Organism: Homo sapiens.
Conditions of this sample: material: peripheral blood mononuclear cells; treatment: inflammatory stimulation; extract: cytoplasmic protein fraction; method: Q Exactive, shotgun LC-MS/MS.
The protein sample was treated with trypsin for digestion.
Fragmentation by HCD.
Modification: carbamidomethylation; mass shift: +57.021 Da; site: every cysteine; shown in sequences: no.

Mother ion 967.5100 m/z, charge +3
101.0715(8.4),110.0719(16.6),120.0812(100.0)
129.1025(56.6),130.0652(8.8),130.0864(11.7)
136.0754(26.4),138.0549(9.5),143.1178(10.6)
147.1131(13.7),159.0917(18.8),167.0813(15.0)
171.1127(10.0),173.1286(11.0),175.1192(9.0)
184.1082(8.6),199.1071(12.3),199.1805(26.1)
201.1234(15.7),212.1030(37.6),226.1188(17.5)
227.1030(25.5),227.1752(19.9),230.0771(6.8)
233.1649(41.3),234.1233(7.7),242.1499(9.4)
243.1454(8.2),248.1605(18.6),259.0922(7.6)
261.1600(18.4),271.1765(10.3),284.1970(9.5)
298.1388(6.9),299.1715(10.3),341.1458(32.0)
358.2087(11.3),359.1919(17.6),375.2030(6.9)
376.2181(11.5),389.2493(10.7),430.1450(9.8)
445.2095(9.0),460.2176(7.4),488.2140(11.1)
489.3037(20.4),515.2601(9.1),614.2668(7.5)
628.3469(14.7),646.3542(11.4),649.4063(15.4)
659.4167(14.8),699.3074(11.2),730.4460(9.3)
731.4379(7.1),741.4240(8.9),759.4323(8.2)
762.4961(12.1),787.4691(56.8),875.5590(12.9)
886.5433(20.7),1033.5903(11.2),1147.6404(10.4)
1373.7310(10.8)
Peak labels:
147.11 → y(1)
248.16 → y(2)
376.22 → y(3)
489.30 → y(4)
659.42 → y(6)
730.45 → y(7)
787.47 → y(8)
886.54 → y(9)
1033.59 → y(10)
1147.64 → y(11)
1373.73 → y(13)
227.18 → b(2)
284.20 → b(3)
646.35 → b(7)
759.43 → b(8)
129.10 → y(1)-18
130.09 → y(1)-17
358.21 → y(3)-18
359.19 → y(3)-17
628.35 → b(7)-18
741.42 → b(8)-18
199.18 → a(2)
143.12 → int. LG-28
171.11 → int. LG
184.11 → int. PN-28
199.11 → int. PE-28
212.10 → int. PN
227.10 → int. PE
230.08 → int. DN
242.15 → int. IQ
299.17 → int. GAGI
341.15 → int. NPE
375.20 → int. LGFG
488.21 → int. PENF
699.31 → int. PNPENF
101.07 → immonium Q
120.08 → immonium F
Call: LLGFGSALLDNVDPNPENFVGAGIIQTK picked at isotope +1 (low, 55%); or LLGFGSALLDN[Deamidated]VDPNPENFVGAGIIQTK (very low, 20%); or LLGFGSALLDNVDPN[Deamidated]PENFVGAGIIQTK (very low, 10%)
Species: Homo sapiens
Measured neutral mass: 2899.508 Da (M+1 peak)